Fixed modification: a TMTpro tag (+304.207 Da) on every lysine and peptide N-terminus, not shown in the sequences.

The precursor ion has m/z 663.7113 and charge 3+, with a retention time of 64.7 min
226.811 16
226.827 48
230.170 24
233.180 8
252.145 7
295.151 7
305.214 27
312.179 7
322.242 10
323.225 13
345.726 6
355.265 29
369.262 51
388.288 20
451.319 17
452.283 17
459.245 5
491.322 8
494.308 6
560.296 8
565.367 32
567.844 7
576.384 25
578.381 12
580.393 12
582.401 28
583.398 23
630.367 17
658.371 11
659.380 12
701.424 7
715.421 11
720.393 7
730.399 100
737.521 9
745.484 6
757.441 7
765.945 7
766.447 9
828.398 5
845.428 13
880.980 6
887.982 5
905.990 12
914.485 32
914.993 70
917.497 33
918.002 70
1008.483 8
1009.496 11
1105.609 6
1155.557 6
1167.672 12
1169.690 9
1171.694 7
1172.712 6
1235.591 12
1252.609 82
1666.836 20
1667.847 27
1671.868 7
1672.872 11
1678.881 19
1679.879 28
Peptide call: KPFYDGLTFHR
Match confidence: almost certain
Formula: C82[13C]14H143N19[15N]4O22; Mass error: -0.4 ppm; Intensity explained: 33%; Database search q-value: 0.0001; Protein: Peptidyl-prolyl cis-trans isomerase (ppiA, Q6MRB4); Location: 92-102
Matched peaks: 312.179 -> y2 | 459.245 -> y3 | 560.296 -> y4 | 730.399 -> y6 | 845.428 -> y7 | 1008.483 -> y8 | 1155.557 -> y9 | 1252.609 -> y10 | 737.521 -> b1 | 369.262 -> b1^2 | 491.322 -> b3^2 | 630.367 -> b5^2 | 715.421 -> b7^2 | 765.945 -> b8^2 | 295.151 -> y2-NH3 | 828.398 -> y7-NH3 | 1235.591 -> y10-NH3 | 305.214 -> tag ion | 766.447 -> b8^2 iso1

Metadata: The sample derives from Bdellovibrio bacteriovorus HD100. Recorded for this sample: strain: HD100 and K-12 MG1655; material: cell pellet; genotype: wild type; medium: Ca/HEPES buffer. The proteins underwent trypsin digestion. MS/MS acquired on Orbitrap Fusion Lumos.